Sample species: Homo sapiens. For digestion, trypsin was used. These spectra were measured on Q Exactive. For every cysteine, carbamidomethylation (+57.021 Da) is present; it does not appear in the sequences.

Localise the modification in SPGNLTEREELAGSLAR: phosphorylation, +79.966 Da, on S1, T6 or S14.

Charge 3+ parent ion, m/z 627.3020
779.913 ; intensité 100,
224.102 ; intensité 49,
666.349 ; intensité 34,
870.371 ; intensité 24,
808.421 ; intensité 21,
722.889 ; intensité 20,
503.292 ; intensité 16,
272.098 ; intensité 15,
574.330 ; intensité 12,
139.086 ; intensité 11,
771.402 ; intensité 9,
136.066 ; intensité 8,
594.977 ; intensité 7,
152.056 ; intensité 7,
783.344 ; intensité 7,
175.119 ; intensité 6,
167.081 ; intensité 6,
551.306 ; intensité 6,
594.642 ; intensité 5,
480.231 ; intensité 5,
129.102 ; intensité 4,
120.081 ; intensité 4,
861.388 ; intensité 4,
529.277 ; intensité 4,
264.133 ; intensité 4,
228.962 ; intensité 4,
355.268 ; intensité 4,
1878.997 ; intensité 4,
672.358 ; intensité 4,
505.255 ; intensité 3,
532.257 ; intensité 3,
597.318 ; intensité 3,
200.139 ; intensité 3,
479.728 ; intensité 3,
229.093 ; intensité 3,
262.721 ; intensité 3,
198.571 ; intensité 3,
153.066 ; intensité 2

It is S1, and not T6, that fits y12 2+ at 666.349, y14 2+ at 779.913 and y15 2+ at 808.421. A modification at S1 accounts for y12 2+ at 666.349, y14 2+ at 779.913 and y15 2+ at 808.421, whereas one at S14 does not. The modified site is S1, giving S[+79.9663]PGNLTEREELAGSLAR.

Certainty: 0.99
Matched peaks:
779.913 y14 2+
224.102 b3-H3PO4
666.349 y12 2+
808.421 y15 2+
722.889 y13 2+
503.292 y5
574.330 y6
771.402 y14-NH3 2+
594.977 prec-H3PO4 3+ M+1
175.119 y1
167.081 b2-H3PO4
551.306 y10 2+
594.642 prec-H3PO4 3+